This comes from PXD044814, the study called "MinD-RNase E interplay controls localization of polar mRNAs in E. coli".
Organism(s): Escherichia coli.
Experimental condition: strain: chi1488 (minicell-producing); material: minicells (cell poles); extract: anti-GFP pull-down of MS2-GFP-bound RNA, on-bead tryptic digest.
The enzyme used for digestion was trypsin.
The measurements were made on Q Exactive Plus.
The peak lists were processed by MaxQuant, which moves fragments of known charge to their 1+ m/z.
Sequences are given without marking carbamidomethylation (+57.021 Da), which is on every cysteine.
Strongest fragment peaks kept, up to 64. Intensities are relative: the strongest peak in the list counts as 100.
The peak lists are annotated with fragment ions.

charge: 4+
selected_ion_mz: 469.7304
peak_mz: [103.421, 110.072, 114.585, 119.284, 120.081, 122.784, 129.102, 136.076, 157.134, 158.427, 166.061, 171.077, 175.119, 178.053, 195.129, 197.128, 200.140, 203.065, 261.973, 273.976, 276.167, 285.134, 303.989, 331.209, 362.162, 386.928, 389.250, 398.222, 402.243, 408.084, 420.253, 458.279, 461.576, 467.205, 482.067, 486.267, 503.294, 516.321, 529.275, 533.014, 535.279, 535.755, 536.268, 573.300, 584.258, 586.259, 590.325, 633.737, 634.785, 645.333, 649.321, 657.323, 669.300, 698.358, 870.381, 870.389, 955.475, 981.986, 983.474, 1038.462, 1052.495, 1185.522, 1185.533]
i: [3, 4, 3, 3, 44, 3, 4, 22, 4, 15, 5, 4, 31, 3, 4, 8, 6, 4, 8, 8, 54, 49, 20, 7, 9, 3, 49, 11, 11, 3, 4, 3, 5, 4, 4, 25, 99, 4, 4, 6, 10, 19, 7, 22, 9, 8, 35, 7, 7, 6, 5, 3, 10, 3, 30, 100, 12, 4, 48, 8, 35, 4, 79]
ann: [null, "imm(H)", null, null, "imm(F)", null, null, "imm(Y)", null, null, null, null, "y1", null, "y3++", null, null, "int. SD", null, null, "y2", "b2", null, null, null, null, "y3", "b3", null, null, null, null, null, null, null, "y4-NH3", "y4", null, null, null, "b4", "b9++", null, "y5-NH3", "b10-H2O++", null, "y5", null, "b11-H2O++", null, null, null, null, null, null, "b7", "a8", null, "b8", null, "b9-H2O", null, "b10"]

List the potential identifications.
FHLHYGDLSDTSNLTR (0.99)

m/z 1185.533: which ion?
The peak at m/z 1185.533 is b10: the first 10 residues (FHLHYGDLSD), charge 1+.

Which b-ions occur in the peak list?
b2, b3, b4, b7, b8, b9 and b10.

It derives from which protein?
GDP-mannose 4,6-dehydratase (gmd, P0AC90), residues 58 to 73.